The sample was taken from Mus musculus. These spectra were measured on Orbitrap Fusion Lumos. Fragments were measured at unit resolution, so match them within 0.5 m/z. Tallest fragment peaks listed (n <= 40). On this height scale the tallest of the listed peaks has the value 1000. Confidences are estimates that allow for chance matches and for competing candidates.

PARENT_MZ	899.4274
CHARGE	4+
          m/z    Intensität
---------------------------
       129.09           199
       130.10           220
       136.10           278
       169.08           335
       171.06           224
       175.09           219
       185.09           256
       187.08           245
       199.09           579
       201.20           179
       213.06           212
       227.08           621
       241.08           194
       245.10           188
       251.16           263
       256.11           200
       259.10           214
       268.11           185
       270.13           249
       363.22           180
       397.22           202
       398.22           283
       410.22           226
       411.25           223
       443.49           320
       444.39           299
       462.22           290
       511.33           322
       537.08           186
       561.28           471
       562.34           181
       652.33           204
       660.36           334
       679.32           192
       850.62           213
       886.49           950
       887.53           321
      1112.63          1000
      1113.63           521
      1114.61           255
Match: not identified